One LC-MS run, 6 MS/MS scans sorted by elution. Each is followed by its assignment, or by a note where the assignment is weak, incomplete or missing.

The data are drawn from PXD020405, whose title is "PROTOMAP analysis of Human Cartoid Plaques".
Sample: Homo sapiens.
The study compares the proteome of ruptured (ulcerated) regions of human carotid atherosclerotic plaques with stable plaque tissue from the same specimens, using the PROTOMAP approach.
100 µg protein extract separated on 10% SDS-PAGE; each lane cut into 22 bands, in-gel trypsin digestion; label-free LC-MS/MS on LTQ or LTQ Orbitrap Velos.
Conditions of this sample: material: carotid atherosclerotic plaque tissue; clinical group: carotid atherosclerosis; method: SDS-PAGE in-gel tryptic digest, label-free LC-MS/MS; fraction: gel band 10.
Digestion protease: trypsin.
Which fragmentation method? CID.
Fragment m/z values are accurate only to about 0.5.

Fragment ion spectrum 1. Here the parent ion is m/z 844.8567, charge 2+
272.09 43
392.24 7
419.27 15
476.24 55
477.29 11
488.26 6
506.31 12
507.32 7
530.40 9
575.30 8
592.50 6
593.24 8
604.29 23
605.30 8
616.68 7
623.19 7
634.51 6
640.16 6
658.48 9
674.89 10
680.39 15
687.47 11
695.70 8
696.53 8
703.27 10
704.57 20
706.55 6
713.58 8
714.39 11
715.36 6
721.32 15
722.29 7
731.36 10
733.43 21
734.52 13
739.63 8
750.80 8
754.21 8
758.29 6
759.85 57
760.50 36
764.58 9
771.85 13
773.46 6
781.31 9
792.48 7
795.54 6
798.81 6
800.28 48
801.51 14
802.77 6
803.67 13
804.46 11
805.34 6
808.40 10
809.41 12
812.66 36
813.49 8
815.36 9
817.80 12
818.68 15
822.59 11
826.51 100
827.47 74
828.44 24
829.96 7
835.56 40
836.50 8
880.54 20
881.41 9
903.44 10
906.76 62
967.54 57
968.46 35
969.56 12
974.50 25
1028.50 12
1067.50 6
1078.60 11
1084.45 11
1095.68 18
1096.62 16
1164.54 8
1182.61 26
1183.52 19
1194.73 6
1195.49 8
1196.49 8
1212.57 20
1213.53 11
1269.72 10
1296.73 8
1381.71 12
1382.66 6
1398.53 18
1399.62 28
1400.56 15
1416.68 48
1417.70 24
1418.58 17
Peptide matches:
1. FDENSQSM[Oxidation]EQGFPR with an M+1 precursor (99%)
PTMs: oxidation on M8
Chemical formula: C70H102N20O27S
Explained intensity: 42%
From protein: Stromelysin-2 (MMP10, P09238)
Location: 410-423
Peaks accounted for: 272.09 y2, 419.27 y3, 476.24 y4, 604.29 y5, 733.43 y6, 880.54 y7, 967.54 y8, 1095.68 y9, 1182.61 y10, 1296.73 y11, 713.58 y12^2, 392.24 b3, 506.31 b4, 593.24 b5, 721.32 b6, 808.40 b7, 1084.45 b9, 1212.57 b10, 1269.72 b11, 1416.68 b12, 1078.60 y9-17, 488.26 b4-18, 575.30 b5-18, 703.27 b6-18, 1067.50 b9-17, 1195.49 b10-17, 1398.53 b12-18, 1399.62 b12-17, 835.56 p-18^2, 477.29 y4 iso1, 605.30 y5 iso1, 722.29 b6 iso1, 881.41 y7 iso1, 968.46 y8 iso1, 1183.52 y10 iso1, 1213.53 b10 iso1, 1400.56 b12-17 iso1, 1417.70 b12 iso1

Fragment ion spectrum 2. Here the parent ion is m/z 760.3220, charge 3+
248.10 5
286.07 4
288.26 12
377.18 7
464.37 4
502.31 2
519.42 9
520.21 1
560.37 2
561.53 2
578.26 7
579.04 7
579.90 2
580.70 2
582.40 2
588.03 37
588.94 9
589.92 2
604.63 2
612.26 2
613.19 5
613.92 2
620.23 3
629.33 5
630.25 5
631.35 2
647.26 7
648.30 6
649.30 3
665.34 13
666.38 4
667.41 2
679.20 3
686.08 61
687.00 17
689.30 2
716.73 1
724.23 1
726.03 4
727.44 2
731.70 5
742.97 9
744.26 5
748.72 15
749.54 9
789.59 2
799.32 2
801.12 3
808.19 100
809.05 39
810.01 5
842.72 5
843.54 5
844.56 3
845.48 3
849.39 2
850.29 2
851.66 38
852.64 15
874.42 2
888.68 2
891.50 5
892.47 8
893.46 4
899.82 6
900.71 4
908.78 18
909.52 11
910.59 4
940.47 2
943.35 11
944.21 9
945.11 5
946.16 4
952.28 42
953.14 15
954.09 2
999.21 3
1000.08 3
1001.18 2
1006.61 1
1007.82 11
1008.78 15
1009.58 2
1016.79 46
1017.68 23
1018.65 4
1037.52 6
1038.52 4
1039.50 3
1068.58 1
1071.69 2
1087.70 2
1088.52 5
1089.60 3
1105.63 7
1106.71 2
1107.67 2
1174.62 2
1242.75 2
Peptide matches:
1. SC[Carbamidomethyl]ESNSPFPVHPGTAEC[Propionamide]C[Carbamidomethyl]TK (65%)
Peaks accounted for: 582.40 y4, 1037.52 y9, 519.42 y9^2, 1174.62 y10, 588.03 y10^2, 686.08 y12^2, 808.19 y14^2, 851.66 y15^2, 908.78 y16^2, 952.28 y17^2, 377.18 b3, 578.26 b5, 665.34 b6, 909.52 b8, 1105.63 b10, 647.26 b6-18, 744.26 b7-18, 943.35 y17-18^2 or y17-17^2, 1016.79 y18^2 or b18^2, 666.38 b6 iso1, 910.59 b8 iso1, 1038.52 y9 iso1, 1106.71 b10 iso1

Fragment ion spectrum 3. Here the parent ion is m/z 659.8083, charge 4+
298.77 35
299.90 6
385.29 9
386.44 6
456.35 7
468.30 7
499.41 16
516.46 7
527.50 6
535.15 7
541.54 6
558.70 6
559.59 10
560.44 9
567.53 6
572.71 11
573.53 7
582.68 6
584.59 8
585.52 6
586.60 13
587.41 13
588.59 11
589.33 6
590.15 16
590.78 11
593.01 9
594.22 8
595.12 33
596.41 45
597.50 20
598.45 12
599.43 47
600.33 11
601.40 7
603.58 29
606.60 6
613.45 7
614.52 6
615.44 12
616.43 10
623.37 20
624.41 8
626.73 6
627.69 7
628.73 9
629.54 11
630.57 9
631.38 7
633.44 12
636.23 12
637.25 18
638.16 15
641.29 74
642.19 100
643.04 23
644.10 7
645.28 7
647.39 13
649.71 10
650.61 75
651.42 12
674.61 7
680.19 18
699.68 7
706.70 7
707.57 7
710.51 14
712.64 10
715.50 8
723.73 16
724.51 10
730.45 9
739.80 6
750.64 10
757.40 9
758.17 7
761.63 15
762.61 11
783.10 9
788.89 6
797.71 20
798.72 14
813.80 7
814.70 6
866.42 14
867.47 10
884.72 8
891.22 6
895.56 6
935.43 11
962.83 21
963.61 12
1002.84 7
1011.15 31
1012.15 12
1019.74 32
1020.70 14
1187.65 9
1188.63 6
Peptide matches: no reliable match

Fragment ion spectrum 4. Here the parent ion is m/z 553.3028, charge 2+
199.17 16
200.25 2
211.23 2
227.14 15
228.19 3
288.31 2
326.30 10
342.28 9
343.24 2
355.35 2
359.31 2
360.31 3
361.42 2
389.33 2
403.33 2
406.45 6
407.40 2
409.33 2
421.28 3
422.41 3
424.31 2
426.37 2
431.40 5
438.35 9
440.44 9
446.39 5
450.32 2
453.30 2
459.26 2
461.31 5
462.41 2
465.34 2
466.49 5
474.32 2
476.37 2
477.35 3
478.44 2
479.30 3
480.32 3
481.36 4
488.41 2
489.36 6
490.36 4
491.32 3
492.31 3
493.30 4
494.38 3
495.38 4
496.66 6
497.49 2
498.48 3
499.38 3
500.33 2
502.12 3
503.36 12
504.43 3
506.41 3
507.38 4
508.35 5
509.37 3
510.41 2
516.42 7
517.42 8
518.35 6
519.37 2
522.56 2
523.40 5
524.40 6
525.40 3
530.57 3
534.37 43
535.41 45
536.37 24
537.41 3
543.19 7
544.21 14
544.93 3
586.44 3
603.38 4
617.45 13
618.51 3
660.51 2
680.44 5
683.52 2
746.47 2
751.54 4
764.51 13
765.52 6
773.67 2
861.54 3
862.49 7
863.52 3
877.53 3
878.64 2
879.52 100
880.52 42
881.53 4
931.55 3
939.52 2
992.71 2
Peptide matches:
1. NKVFQ[Deamidated]EALR (45%)
2. N[Deamidated]KVFQEALR (40%)
These differ only in where the modification sits.
From protein: Protein unc-45 homolog A (UNC45A, Q9H3U1)
Location: 125-133
Peaks accounted for (first sequence): 288.31 y2, 488.41 y4, 617.45 y5, 764.51 y6, 342.28 b3, 489.36 b4, 931.55 b8, 544.21 p-18^2, 765.52 y6 iso1

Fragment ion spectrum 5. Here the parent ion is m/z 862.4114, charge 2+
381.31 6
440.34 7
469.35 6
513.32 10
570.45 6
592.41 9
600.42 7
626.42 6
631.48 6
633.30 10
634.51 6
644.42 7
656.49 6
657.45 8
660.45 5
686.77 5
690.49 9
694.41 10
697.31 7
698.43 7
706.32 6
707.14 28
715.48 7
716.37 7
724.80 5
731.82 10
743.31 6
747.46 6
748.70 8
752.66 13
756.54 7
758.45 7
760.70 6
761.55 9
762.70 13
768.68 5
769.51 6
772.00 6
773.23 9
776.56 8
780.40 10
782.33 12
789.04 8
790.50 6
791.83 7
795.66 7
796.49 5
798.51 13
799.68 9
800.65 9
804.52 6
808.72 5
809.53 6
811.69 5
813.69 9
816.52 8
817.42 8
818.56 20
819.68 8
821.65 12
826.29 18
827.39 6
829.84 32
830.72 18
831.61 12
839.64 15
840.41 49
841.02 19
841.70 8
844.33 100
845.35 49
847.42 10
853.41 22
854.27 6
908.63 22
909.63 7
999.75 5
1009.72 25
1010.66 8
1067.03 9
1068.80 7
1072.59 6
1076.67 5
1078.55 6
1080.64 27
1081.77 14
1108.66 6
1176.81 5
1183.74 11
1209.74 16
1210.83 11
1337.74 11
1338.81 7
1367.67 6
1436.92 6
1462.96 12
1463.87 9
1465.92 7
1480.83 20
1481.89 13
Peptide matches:
1. AN[Deamidated]TVQEATFQM[Oxidation]ELPK (80%)
2. ANTVQ[Deamidated]EATFQM[Oxidation]ELPK (10%)
These differ only in where the modification sits.
From protein: Inter-alpha-trypsin inhibitor heavy chain H4 (ITIH4, Q14624)
Location: 61-75
Peaks accounted for (first sequence): 761.55 y6, 908.63 y7, 1009.72 y8, 1080.64 y9, 1209.74 y10, 1337.74 y11, 1436.92 y12, 769.51 y13^2, 644.42 b6, 715.48 b7, 816.52 b8, 1367.67 b12, 1480.83 b13, 469.35 y4-17, 626.42 b6-18, 698.43 b7-17, 798.51 b8-18, 853.41 p-18^2, 909.63 y7 iso1, 1010.66 y8 iso1, 1081.77 y9 iso1, 1210.83 y10 iso1, 1338.81 y11 iso1, 1481.89 b13 iso1

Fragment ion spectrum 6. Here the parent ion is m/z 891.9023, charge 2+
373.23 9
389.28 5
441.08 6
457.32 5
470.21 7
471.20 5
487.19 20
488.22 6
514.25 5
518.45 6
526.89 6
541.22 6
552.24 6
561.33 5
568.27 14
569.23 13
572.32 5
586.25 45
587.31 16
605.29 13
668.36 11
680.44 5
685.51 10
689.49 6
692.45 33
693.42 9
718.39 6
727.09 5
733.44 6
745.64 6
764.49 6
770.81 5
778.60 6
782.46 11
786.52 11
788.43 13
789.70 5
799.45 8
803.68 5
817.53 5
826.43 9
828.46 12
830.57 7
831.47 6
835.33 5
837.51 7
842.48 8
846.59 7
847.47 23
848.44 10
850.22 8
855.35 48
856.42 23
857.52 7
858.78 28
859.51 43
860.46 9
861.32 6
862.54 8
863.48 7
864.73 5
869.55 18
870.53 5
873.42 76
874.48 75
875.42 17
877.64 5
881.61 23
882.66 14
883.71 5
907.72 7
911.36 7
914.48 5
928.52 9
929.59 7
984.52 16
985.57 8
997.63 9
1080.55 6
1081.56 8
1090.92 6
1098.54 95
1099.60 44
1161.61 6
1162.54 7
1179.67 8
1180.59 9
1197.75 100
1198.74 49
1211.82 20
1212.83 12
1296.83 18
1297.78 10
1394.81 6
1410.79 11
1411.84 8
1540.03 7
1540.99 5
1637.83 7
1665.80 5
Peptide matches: not identified